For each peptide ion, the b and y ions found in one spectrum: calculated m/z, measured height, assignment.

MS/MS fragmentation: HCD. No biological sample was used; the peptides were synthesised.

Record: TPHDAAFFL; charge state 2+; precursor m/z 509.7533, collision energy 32
132.102;999 [y1]  279.170;587 [y2]  336.167;90 [b3]  451.194;77 [b4]  522.231;152 [b5]  593.268;566 [b6]
740.336;914 [b7]  887.405;232 [b8]  917.452;74 [y8]

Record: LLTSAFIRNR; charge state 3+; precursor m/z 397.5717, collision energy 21
175.119;4 [y1]  227.175;67 [b2]  279.677;1 [y4++]  289.162;1 [y2]  328.223;3 [b3]  353.211;3 [y5++]
388.730;9 [y6++]  432.246;62 [y7++]  482.770;999 [y8++]  539.312;237 [y9++]

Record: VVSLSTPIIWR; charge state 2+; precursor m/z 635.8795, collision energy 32
175.119;93 [y1]  199.144;473 [b2]  286.176;245 [b3]  342.713;54 [y5++]  361.198;70 [y2]  393.237;15 [y6++]
399.260;8 [b4]  474.282;48 [y3]  486.292;10 [b5]  587.366;22 [y4]  684.419;617 [y5]  785.467;244 [y6]
872.499;713 [y7]  985.583;162 [y8]  1072.615;999 [y9]  1171.683;29 [y10]